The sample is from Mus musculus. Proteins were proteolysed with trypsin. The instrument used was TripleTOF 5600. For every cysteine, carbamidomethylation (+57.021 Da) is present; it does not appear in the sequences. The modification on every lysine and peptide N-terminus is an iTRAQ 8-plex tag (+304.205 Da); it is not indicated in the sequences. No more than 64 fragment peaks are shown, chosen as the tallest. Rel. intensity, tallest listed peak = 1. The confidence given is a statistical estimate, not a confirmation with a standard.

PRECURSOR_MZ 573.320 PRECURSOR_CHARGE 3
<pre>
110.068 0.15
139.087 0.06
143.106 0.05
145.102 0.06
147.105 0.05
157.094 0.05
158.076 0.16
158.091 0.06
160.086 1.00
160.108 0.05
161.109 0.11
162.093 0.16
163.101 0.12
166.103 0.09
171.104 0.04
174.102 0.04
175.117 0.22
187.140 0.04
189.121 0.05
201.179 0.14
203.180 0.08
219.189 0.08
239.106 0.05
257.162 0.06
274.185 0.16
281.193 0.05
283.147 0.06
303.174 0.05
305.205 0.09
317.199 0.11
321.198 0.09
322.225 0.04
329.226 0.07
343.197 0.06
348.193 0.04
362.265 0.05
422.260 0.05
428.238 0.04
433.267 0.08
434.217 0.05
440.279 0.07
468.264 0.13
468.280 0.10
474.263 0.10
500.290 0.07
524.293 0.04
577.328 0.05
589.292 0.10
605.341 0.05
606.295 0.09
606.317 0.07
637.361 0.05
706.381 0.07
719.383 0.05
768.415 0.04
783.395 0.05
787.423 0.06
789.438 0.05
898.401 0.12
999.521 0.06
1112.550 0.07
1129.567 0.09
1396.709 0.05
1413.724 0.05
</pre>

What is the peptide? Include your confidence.
QRPGQQIATCVR, probability 0.99

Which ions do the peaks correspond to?
175.12	y1
274.19	y2
434.22	y3
606.30	y5
719.38	y6
1129.57	y10
433.27	b1
500.29	b6²⁺
158.09	y1-NH3
257.16	y2-NH3
1112.55	y10-NH3